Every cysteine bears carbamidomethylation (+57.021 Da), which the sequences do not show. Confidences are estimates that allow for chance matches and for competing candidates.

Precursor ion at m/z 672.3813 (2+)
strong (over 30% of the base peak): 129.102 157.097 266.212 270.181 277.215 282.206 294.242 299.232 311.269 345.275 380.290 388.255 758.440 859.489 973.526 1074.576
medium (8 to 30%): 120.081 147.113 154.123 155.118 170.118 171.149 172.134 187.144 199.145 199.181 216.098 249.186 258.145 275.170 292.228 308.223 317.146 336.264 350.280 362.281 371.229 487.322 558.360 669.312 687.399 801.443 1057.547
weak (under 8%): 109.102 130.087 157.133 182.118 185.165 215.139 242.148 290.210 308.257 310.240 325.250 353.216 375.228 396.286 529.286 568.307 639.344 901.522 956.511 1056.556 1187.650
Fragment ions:
mz,ion
147.11,y1
275.17,y2
388.26,y3
487.32,y4
558.36,y5
687.40,y6
758.44,y7
859.49,y8
973.53,y9
1074.58,y10
1187.65,y11
157.10,b1
270.18,b2
371.23,b3
956.51,b9
130.09,y1-17
258.15,y2-17
1056.56,y10-18
1057.55,y10-17
529.29,y10-17^2+
353.22,b3-18
568.31,b5-18
639.34,b6-18
129.10,a1
187.14,internal-IT-28
215.14,internal-IT
216.10,internal-TN
242.15,internal-LQ
317.15,internal-TNT
Proposed peptide: [Carbamyl]-LITNTAEAVLQK
How sure: firm
PTMs: carbamylation on the N-terminus; Formula: C58H102N16O20; Calculated monoisotopic mass: 1342.7456 Da; Precursor error: +1.8 ppm; Intensity explained: 49%; Backbone bonds with an ion: 11 of 11; Protein's organism: Homo sapiens; Observed mass: 1342.748 Da; Order not fixed by the main ion series: none

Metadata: The specimen is from Homo sapiens. Recorded for this sample: strain: U2OS; treatment: hydroxyurea; time: 24 h; extract: His10-SUMO-2 conjugate purification (denaturing). Proteolysis was carried out with trypsin. Fragmented using HCD.